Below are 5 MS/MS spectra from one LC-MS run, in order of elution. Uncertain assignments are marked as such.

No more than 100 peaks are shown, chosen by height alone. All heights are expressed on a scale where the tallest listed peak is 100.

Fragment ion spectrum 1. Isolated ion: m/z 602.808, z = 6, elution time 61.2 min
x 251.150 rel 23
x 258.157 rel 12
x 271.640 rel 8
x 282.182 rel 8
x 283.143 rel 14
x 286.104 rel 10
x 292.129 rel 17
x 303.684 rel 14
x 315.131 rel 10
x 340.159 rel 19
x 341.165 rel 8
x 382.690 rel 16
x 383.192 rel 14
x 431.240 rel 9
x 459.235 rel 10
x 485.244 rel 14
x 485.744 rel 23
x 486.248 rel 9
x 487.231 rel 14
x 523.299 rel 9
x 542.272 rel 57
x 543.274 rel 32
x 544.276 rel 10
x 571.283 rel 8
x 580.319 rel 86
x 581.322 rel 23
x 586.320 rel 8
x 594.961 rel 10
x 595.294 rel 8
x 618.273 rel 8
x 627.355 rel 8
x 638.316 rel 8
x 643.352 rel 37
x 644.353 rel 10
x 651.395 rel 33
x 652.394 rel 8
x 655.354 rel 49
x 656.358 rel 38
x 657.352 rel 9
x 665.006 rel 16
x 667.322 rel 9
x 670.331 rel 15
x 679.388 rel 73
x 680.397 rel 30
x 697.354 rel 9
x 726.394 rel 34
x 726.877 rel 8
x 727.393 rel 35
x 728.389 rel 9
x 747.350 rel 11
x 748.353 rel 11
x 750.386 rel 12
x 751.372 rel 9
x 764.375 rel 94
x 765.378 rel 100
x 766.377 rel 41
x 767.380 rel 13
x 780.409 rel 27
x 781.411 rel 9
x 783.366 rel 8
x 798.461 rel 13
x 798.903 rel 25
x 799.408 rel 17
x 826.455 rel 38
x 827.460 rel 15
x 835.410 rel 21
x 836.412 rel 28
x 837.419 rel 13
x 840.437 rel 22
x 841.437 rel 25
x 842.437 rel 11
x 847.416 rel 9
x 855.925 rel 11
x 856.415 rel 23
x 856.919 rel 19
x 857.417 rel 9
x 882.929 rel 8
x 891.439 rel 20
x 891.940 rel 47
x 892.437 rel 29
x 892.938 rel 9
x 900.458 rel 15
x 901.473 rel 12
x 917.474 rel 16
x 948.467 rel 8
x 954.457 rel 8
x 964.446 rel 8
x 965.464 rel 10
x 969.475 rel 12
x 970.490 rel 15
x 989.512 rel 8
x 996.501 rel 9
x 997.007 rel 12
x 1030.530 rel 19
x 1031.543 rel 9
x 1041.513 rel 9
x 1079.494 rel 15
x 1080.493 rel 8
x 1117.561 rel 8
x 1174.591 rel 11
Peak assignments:
ion	m/z
b4²⁺	271.64
b4	542.27
b4+i	543.27
b4+2i	544.28
b5-NH3	638.32
b5	655.35
b5+i	656.36
b11²⁺	679.39
y11²⁺	726.39
b12-H2O²⁺	727.39
y13²⁺	840.44
b23³⁺	917.47
y9-NH3	1174.59
Top candidate: [Acetyl]-NTRQLLAIEYLNQFGEDIIFKNSYEFYIK
Chance of being right: 85%
Lower-ranked matches: none of these [15%]

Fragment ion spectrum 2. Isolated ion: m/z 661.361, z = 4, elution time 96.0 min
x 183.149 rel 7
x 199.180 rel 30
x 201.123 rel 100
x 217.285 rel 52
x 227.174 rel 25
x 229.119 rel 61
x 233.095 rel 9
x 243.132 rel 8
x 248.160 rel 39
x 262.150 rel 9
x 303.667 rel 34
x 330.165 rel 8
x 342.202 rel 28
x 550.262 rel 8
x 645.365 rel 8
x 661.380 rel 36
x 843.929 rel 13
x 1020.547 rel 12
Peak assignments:
ion	m/z
int LL-CO	199.18
a2	201.12
int LL	227.17
b2	229.12
int LE	243.13
y2	248.16
int LSE	330.17
b3	342.20
y15²⁺	843.93
Top candidate: DLLLLEMKDNNSVRVPLSEIDTK
Chance of being right: 60%
Lower-ranked matches: none of these [40%]

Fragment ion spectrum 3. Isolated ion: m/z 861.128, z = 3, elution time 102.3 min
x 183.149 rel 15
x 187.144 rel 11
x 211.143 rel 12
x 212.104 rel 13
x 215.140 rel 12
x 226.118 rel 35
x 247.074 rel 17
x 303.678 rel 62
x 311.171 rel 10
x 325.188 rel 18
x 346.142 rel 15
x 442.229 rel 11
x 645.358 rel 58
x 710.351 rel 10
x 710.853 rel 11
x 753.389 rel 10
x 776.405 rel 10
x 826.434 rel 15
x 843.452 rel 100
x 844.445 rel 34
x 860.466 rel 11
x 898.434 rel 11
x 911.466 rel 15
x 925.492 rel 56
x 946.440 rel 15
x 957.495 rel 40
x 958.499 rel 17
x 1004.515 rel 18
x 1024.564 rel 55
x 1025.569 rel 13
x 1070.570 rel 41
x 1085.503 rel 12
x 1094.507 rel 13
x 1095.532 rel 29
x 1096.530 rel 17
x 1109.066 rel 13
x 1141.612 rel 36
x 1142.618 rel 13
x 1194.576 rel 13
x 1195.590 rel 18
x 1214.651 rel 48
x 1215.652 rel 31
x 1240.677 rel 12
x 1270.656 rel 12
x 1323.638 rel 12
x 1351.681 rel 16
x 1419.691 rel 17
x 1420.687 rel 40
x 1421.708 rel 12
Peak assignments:
ion	m/z
a2	183.15
b2	211.14
int INP	325.19
int VLND	442.23
y6	645.36
y8-NH3	826.43
y8	843.45
y9	957.50
y9+i	958.50
y10	1070.57
y11	1141.61
y11+i	1142.62
y12	1240.68
b13-H2O	1323.64
Top candidate: IPSAVLNDVVM[Oxidation]DAVAINPTPTDKGK
Chance of being right: 90%

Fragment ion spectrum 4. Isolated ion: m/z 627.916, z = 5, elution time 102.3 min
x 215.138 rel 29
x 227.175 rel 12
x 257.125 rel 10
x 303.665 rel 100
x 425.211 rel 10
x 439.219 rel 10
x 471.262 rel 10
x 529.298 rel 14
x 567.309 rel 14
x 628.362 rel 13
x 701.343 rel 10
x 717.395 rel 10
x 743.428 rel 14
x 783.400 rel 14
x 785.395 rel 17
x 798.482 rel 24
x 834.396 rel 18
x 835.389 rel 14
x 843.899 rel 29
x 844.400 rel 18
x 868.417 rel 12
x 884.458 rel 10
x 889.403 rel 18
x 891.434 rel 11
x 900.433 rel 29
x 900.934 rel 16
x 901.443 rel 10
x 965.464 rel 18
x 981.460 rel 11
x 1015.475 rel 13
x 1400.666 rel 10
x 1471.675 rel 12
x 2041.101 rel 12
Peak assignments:
ion	m/z
b2	227.18
y3	439.22
y4	567.31
y13-NH3²⁺	835.39
y13²⁺	843.90
y13²⁺+i	844.40
y6	868.42
y14-H2O²⁺	891.43
y14²⁺	900.43
y14²⁺+i	900.93
y14²⁺+2i	901.44
y7	1015.48
y10	1400.67
y11	1471.68
Top candidate: LISDFKLENFELSQAHTFFWDKYEK
Chance of being right: 90%

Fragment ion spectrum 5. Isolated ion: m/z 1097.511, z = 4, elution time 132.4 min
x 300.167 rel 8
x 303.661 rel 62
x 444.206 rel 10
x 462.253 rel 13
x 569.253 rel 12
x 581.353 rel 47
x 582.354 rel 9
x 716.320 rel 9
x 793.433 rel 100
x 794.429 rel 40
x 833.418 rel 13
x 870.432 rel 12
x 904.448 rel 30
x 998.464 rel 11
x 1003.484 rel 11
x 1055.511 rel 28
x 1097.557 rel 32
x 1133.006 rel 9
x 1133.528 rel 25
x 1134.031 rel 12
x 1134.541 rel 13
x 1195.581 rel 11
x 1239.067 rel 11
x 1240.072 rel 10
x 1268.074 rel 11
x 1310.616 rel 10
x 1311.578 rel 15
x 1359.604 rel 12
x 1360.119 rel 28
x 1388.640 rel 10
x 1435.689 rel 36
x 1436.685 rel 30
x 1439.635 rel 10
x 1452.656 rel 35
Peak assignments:
ion	m/z
b4	444.21
y4	462.25
y7	833.42
y8	904.45
y18²⁺	998.46
y21²⁺	1133.53
y21²⁺+i	1134.03
y21²⁺+2i	1134.54
y11	1195.58
y12	1310.62
y13	1439.64
Top candidate: VTNEIEWLTADEEDEFTVAQANSKLNEDGSFAEEIVMGR
Chance of being right: 60%
Lower-ranked matches: none of these [40%]

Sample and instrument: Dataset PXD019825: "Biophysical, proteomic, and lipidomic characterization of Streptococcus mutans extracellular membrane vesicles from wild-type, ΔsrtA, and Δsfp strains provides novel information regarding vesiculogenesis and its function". Organism: Streptococcus mutans serotype C. Recorded for this sample: material: cytoplasmic membrane; medium: Terleckyj defined medium; genotype: wild type. For digestion, trypsin was used. The spectra were recorded on Q Exactive HF.